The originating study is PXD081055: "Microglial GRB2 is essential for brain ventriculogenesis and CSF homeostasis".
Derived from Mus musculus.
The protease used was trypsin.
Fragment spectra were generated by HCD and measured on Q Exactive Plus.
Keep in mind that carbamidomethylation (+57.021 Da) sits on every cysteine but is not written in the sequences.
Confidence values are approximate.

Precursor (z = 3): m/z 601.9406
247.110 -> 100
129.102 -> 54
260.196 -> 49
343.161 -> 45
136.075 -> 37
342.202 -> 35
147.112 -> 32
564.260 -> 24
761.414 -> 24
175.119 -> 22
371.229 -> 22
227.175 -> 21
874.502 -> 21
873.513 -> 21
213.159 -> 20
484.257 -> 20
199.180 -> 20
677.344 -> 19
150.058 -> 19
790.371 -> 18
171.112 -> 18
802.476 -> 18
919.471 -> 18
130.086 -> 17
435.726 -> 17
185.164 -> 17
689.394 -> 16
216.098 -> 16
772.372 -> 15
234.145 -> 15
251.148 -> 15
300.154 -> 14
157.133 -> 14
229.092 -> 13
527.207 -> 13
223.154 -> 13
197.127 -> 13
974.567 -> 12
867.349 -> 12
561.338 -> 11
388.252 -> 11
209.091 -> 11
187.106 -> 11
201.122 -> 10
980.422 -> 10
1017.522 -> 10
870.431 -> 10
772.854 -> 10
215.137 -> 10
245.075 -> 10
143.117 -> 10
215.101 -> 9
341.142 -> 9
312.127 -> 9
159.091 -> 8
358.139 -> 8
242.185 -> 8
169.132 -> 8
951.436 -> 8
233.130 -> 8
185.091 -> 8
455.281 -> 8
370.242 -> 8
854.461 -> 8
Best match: DPEGQPGGELM[+15.9949]LGGTDSK [90%]
Molecular formula: C73H118N20O31S; Precursor mass error: +0.4 ppm; Matched intensity: 18%; Backbone bonds with an ion: 7 of 17; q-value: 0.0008; Precursor neutral mass: 1802.800 Da; Residues the ladder does not order: D1-Q5, P6-E9, G13-D16
Peak identities: y(1)+ = 147.112; y(2)+ = 234.145; y(6)+ = 564.260; y(7)+ = 677.344; b(5)+ = 527.207; b(9)+ = 867.349; b(10)+ = 980.422; y(1)-H2O+ = 129.102; y(1)-NH3+ = 130.086; a(2)+ = 185.091